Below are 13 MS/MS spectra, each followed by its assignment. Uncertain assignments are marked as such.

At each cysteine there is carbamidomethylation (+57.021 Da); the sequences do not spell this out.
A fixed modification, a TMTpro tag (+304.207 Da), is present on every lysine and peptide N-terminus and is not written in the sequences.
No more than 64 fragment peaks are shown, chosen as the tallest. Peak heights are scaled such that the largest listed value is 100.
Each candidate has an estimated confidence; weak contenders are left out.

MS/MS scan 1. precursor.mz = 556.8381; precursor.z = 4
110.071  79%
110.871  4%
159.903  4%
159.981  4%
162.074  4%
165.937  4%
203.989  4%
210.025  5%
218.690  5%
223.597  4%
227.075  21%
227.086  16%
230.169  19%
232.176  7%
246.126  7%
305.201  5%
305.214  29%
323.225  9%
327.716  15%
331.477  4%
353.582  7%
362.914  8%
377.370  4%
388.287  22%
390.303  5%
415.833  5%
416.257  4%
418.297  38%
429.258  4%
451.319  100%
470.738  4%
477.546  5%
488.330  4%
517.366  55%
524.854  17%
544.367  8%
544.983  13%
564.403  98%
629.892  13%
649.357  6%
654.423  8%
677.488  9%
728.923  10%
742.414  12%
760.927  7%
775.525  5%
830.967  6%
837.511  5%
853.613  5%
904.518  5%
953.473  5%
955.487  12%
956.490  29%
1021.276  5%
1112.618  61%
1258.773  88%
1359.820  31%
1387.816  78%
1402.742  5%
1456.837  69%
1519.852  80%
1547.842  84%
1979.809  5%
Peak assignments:
* 451.319 = y1
* 564.403 = y2
* 677.488 = y3
* 837.511 = y4
* 418.297 = b1
* 517.366 = b2
* 654.423 = b3
* 327.716 = b3++
* 362.914 = b4+++
* 1258.773 = b6
* 629.892 = b6++
* 1387.816 = b7
* 1547.842 = b8
* 830.967 = b9++
* 390.303 = a1
* 1359.820 = a7
* 1519.852 = a8
* 742.414 = internal HKGD
* 110.071 = imm. H
* 305.214 = cleaved tag
Interpretation: IVHKGDECILK [99%]
Mass error: +0.1 ppm; Share of listed intensity explained: 65%; Protein's organism: Rattus norvegicus

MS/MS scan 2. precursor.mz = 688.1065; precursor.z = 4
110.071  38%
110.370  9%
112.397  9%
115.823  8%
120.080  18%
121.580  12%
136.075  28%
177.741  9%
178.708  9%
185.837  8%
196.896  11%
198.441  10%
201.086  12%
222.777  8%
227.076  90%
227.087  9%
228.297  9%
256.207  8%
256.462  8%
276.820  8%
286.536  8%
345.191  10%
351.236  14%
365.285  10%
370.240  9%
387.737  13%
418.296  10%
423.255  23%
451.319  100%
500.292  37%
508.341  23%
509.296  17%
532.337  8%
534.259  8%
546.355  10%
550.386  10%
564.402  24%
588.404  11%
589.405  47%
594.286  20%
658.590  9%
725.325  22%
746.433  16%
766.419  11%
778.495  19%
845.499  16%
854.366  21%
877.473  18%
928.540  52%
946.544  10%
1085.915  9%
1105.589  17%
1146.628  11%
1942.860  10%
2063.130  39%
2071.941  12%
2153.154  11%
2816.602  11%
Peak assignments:
* 451.319 = y1
* 550.386 = y2
* 778.495 = y4
* 594.286 = b2
* 725.325 = b3
* 854.366 = b4
* 136.075 = imm. Y
Interpretation: CEMEQQSQEYQILLDVK [90%]
Mass error: +0.3 ppm; Share of listed intensity explained: 21%; Protein's organism: Homo sapiens

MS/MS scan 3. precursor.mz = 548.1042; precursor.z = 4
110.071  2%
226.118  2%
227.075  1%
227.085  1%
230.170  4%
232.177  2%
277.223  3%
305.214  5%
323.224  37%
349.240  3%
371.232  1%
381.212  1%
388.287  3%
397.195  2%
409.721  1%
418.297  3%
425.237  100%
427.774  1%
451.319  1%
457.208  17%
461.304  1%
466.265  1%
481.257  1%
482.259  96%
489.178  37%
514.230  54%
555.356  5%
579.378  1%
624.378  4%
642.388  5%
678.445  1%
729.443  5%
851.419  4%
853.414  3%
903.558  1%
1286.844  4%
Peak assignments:
* 451.319 = y1
* 579.378 = y2
* 678.445 = y3
* 903.558 = y5
* 418.297 = b1
* 555.356 = b2
* 642.388 = b3
* 371.232 = b4++
* 427.774 = b5++
* 1286.844 = b6
* 624.378 = b3-H2O
* 110.071 = imm. H
* 305.214 = cleaved tag
Interpretation: LHSVLKPQVQK [90%]
Mass error: -0.0 ppm; Share of listed intensity explained: 9%; Protein's organism: Rattus norvegicus

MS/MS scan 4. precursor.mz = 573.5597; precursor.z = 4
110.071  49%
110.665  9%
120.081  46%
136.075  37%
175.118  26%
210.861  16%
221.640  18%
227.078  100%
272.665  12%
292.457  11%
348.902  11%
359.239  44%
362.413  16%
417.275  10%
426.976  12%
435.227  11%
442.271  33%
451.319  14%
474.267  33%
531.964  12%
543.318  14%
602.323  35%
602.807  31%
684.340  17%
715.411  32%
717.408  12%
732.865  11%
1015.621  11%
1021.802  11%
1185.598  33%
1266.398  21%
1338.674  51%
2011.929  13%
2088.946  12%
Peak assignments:
* 175.118 = y1
* 359.239 = y3
* 474.267 = y4
* 602.323 = y5
* 715.411 = y6
* 442.271 = b1
* 221.640 = b1++
* 543.318 = b2
* 1185.598 = b8-H2O
* 110.071 = imm. H
* 136.075 = imm. Y
Interpretation: HTPVDHPDYPLLQDALR [90%]
Mass error: +2.9 ppm; Share of listed intensity explained: 43%; Protein's organism: Rattus norvegicus

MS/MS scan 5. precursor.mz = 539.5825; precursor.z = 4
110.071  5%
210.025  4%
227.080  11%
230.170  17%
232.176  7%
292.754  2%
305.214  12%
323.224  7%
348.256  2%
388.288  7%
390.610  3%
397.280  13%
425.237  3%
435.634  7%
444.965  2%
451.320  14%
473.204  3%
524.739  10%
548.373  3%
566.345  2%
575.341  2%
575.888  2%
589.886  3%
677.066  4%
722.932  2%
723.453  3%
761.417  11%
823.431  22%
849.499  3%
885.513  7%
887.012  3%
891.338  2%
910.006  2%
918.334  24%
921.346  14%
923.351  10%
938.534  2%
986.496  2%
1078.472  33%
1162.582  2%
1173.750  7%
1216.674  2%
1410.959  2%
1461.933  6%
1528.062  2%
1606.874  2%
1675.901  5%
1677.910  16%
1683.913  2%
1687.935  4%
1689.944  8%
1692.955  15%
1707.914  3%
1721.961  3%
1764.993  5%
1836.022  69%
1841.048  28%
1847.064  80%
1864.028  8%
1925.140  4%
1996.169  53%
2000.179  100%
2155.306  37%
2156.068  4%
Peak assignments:
* 451.320 = y1
* 566.345 = y2
* 823.431 = y4
* 986.496 = y5
* 390.610 = b2+++
* 444.965 = b3+++
* 2155.306 = p
* 305.214 = cleaved tag
Interpretation: KKYPCDK [90%]
Mass error: +1.5 ppm; Share of listed intensity explained: 13%; Protein's organism: Rattus norvegicus

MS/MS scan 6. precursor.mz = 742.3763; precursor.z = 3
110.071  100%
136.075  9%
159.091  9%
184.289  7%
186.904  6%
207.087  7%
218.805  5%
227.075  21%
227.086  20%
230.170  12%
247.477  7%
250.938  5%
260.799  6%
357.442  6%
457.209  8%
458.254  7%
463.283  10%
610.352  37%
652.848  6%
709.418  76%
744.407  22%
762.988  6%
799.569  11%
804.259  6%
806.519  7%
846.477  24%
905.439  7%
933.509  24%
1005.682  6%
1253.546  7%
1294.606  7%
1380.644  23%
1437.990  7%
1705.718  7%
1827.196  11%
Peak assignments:
* 744.407 = y6
* 463.283 = b2
* 610.352 = b3
* 709.418 = b4
* 846.477 = b5
* 933.509 = b6
* 458.254 = b6-H2O++
* 457.209 = internal PMEV
* 110.071 = imm. H
* 159.091 = imm. W
Interpretation: GTFVHSTWTCPMEVLR [90%]
Mass error: -1.0 ppm; Share of listed intensity explained: 59%; Protein's organism: Rattus norvegicus

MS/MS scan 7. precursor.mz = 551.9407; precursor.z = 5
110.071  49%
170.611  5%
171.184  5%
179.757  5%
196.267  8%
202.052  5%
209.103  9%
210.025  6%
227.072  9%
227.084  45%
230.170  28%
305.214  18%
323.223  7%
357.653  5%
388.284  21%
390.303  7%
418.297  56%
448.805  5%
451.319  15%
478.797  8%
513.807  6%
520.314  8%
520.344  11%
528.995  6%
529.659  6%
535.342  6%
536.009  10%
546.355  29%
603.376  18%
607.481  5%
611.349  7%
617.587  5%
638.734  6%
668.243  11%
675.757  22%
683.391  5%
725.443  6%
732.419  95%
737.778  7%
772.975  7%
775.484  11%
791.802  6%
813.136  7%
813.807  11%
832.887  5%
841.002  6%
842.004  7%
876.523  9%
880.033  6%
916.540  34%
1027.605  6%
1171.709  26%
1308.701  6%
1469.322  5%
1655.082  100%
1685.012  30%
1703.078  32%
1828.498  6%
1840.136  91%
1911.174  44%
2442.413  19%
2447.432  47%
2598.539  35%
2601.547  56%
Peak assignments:
* 451.319 = y1
* 611.349 = y2
* 1171.709 = y4
* 535.342 = y5+++
* 1703.078 = y6
* 1840.136 = y7
* 1911.174 = y8
* 418.297 = b1
* 546.355 = b2
* 603.376 = b3
* 732.419 = b4
* 916.540 = b6
* 528.995 = b9+++
* 390.303 = a1
* 209.103 = internal AH
* 110.071 = imm. H
* 305.214 = cleaved tag
Interpretation: LQGEIAHVKKQCK [99%]
Mass error: -0.5 ppm; Share of listed intensity explained: 45%; Protein's organism: Homo sapiens

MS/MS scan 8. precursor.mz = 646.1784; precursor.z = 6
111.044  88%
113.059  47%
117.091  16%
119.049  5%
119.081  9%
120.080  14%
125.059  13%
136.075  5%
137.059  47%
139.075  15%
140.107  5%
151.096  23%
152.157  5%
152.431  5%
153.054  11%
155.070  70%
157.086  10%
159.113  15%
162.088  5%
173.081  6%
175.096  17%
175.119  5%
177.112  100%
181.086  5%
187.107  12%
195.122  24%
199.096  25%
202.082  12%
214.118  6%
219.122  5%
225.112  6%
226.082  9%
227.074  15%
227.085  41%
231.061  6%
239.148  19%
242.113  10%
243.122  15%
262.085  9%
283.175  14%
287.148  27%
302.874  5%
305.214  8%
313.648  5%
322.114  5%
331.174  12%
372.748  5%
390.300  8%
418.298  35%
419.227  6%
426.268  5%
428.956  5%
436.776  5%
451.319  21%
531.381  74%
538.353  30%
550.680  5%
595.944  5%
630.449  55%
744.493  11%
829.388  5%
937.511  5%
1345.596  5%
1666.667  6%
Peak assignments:
* 451.319 = y1
* 538.353 = y2
* 418.298 = b1
* 531.381 = b2
* 630.449 = b3
* 744.493 = b4
* 390.300 = a1
* 426.268 = internal VNVL
* 305.214 = cleaved tag
Interpretation: ILVNQLSVDDVNVLTCATGTLSNLTCNNSK [60%]; something else [40%]

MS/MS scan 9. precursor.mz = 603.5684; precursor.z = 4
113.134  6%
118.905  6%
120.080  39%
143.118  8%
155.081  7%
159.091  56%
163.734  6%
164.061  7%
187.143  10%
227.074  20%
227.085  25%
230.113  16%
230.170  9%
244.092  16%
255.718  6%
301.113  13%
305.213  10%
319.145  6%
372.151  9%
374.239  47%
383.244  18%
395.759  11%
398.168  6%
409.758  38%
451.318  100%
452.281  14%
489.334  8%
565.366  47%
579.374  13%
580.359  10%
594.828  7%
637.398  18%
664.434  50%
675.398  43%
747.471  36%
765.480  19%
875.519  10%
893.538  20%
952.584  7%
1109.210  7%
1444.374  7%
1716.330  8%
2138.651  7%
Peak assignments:
* 451.318 = y1
* 565.366 = y2
* 765.480 = y4
* 383.244 = y4++
* 675.398 = b3
* 747.471 = y4-H2O
* 374.239 = y4-H2O++
* 305.213 = cleaved tag
Interpretation: QLESETGTTEEHSLNK [90%]
Mass error: -1.2 ppm; Share of listed intensity explained: 39%

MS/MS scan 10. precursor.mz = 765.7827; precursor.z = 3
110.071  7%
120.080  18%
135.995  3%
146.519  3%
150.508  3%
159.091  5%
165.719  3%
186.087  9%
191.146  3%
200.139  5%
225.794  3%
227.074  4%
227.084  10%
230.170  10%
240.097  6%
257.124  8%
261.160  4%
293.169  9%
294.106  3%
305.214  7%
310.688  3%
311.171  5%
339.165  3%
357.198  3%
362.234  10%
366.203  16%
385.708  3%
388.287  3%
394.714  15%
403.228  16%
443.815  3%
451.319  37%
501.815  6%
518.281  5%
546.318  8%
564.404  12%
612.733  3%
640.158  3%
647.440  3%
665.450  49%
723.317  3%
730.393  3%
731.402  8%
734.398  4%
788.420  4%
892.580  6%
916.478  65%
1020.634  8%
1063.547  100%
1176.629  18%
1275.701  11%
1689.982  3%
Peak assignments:
* 451.319 = y1
* 564.404 = y2
* 665.450 = y3
* 892.580 = y5
* 1020.634 = y6
* 362.234 = b1
* 546.318 = b3
* 731.402 = b5
* 788.420 = b6
* 916.478 = b7
* 1063.547 = b8
* 1176.629 = b9
* 1275.701 = b10
* 647.440 = y3-H2O
* 501.815 = y6-H2O++
* 186.087 = internal GQ
* 257.124 = internal QQ
* 261.160 = internal FL
* 120.080 = imm. F
* 305.214 = cleaved tag
Interpretation: GPSGQGQFLVQQVTLK [99%]
Mass error: +0.8 ppm; Share of listed intensity explained: 70%; Protein's organism: Rattus norvegicus

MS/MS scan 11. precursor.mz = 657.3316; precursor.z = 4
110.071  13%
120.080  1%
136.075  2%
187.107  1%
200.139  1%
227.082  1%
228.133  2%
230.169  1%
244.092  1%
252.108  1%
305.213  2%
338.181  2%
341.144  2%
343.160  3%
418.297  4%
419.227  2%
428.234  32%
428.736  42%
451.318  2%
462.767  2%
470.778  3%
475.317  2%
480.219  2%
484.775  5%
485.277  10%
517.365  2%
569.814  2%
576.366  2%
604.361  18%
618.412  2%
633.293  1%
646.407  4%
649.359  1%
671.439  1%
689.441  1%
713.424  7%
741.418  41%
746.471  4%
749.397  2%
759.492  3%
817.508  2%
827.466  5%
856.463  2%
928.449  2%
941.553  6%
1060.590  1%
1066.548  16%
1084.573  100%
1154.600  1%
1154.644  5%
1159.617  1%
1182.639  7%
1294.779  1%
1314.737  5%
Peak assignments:
* 338.181 = y2
* 418.297 = b1
* 749.397 = b4
* 1294.779 = b6
* 136.075 = imm. Y
* 305.213 = cleaved tag
Interpretation: LDSELKNM(ox)QDM(ox)VEDYR [90%]
Mass error: +2.3 ppm; Share of listed intensity explained: 3%; Protein's organism: Homo sapiens

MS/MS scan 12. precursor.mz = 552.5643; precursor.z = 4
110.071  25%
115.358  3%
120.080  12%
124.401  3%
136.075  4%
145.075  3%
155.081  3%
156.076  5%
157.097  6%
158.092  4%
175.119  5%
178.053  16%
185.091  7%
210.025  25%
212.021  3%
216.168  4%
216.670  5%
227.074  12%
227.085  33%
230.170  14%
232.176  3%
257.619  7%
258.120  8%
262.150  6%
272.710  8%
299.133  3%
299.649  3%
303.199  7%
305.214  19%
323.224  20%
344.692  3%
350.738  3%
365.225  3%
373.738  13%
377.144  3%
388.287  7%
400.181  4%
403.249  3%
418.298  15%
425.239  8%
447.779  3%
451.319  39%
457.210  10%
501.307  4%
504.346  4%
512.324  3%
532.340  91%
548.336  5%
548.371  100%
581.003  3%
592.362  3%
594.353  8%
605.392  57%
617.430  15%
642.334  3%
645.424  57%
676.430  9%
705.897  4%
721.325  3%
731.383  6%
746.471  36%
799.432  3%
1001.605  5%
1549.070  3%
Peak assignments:
* 451.319 = y1
* 548.371 = y2
* 605.392 = y3
* 303.199 = y3++
* 676.430 = y4
* 731.383 = y13++
* 418.298 = b1
* 532.340 = b2
* 645.424 = b3
* 746.471 = b4
* 504.346 = a2
* 617.430 = a3
* 155.081 = internal GP
* 157.097 = internal PS-CO
* 185.091 = internal PS
* 400.181 = internal PSSGA
* 305.214 = cleaved tag
Interpretation: LNITPSSGATGNNAGPK [99%]
Mass error: +3.5 ppm; Share of listed intensity explained: 59%

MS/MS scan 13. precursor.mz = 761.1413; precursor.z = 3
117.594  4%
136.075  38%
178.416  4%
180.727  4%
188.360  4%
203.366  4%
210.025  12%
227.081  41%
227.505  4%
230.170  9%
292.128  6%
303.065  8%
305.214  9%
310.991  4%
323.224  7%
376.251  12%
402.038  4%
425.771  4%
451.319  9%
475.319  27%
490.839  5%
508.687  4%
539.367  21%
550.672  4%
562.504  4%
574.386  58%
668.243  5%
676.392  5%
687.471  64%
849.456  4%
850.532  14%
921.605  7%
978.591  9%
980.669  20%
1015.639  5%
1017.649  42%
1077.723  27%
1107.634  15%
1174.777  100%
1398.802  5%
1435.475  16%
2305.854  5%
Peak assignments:
* 451.319 = y1
* 980.669 = y3
* 490.839 = y3++
* 1077.723 = y4
* 539.367 = y4++
* 1174.777 = y5
* 376.251 = b1
* 475.319 = b2
* 574.386 = b3
* 687.471 = b4
* 850.532 = b5
* 978.591 = b6
* 1107.634 = b7
* 1398.802 = b10
* 292.128 = internal YQ
* 136.075 = imm. Y
* 305.214 = cleaved tag
Interpretation: AVVIYQEPPPKK [99%]
Mass error: -0.3 ppm; Share of listed intensity explained: 67%; Protein's organism: Rattus norvegicus

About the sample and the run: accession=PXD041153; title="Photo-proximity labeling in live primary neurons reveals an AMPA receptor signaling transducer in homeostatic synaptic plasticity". Origin (species): Rattus norvegicus. Photo-proximity labeling with antibody-conjugated flavin photocatalysts was used in live primary rat neurons to biotinylate and recover proteins near the GluA1 subunit of AMPA receptors. Enriched proteins were quantified by TMT multiplexed proteomics to find interactors, leading to a calcium sensor involved in homeostatic plasticity. The protease used was trypsin. Which instrument? Orbitrap Exploris 480. Charge deconvolution was applied to those fragments whose charge was readable.